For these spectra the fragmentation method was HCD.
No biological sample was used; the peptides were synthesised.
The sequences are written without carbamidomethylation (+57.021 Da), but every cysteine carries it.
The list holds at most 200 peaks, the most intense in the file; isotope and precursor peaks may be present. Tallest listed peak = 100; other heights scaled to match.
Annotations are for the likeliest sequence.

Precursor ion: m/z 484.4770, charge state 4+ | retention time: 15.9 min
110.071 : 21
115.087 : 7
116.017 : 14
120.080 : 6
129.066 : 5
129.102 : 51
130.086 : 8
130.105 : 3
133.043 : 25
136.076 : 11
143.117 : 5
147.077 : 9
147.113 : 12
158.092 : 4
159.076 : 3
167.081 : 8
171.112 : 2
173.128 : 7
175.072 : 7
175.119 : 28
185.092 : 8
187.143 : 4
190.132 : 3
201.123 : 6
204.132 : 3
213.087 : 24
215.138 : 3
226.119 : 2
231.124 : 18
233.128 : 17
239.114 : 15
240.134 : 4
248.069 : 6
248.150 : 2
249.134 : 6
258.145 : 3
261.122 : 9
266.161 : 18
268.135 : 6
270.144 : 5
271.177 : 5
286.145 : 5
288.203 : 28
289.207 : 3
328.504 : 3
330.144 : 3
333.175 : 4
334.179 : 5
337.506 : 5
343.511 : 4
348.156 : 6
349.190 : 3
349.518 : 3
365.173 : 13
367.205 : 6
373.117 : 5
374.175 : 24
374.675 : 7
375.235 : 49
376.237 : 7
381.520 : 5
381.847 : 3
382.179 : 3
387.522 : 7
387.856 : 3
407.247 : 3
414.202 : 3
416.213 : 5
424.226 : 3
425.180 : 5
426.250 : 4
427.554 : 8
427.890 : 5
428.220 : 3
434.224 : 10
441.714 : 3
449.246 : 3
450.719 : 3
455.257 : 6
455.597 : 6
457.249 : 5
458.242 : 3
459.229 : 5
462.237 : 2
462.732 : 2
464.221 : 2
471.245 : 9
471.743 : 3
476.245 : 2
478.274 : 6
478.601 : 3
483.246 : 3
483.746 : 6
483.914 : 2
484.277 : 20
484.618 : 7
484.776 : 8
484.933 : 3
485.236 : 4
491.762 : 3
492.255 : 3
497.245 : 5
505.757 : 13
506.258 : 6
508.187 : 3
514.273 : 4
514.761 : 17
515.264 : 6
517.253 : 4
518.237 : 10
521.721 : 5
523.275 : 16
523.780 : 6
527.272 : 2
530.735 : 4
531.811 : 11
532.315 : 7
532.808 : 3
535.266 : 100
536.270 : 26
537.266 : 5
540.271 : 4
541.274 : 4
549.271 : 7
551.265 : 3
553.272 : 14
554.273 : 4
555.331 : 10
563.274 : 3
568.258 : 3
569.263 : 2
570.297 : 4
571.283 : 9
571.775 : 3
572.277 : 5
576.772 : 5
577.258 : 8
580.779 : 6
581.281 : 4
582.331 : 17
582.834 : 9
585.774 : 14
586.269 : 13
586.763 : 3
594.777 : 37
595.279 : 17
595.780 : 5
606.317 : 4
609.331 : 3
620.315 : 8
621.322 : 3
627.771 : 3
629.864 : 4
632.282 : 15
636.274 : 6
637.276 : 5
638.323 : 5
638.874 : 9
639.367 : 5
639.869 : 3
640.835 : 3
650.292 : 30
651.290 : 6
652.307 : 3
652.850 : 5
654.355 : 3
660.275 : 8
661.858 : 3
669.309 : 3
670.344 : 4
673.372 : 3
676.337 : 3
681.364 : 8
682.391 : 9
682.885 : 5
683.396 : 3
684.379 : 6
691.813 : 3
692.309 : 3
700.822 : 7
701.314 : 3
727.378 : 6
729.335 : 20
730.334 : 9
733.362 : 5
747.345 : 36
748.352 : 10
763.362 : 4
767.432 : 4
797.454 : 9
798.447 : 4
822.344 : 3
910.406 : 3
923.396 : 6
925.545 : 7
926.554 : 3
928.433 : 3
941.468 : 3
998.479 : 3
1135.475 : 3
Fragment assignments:
- 535.266: y4
- 375.235: y3
- 594.777: b10^2
- 747.345: y6
- 650.292: y5
- 175.119: y1
- 288.203: y2
- 536.270: y4 iso1
- 133.043: C(cam) immonium
- 213.087: internal-PD
- 374.175: y6^2
- 110.071: H immonium
- 729.335: y6-H2O
- 266.161: b2
- 514.761: b9^2
- 233.128: internal-PY-CO
- 595.279: b10^2 iso1
- 632.282: y5-H2O
- 239.114: internal-HT
- 585.774: b10-H2O^2
- 553.272: b5
- 365.173: y6-H2O^2
- 505.757: b9-H2O^2
- 136.076: Y immonium
- 518.237: y4-NH3
- 748.352: y6 iso1
- 261.122: internal-PY
- 730.334: y6-H2O iso1
- 471.245: b8^2
- 681.364: b6
- 185.092: internal-PD-CO
- 700.822: b12^2
- 173.128: internal-SL-CO
- 374.675: y6^2 iso1
- 376.237: y3 iso1
- 506.258: b9-H2O^2 iso1
- 515.264: b9^2 iso1
- 268.135: y4^2
- 651.290: y5 iso1
- 201.123: internal-SL
- 348.156: internal-PYS
- 249.134: b2-NH3
- 367.205: b3
- 248.069: internal-SC
- 595.780: b10^2 iso2
- 416.213: internal-TGEK
- 373.117: internal-CPD
- 425.180: internal-HTGE
- 271.177: y2-NH3
- 240.134: internal-EK-H2O
- 554.273: b5 iso1
- 158.092: y1-NH3
- 343.511: b9^3
- 517.253: y4-H2O
- 424.226: b4
- 471.743: b8^2 iso1
- 691.813: y11^2
- 627.771: y10^2
- 508.187: internal-PYSC
- 159.076: internal-TG
- 258.145: internal-EK
- 692.309: y11^2 iso1
- 330.144: internal-PYS-H2O
- 289.207: y2 iso1
- 462.237: b8-H2O^2
- 248.150: b2-H2O
- 462.732: b8-NH3^2
Plausible peptides: {"KHTGEKPYSCPDCSLR": "99%"}
Chemical formula: C80H127N25O27S2; Theoretical neutral mass: 1933.8775 Da; Mass error: +0.7 ppm; Bonds covered: 13 of 15; Measured neutral mass: 1933.879 Da; Residues the ladder does not order: K1-H2, P7-Y8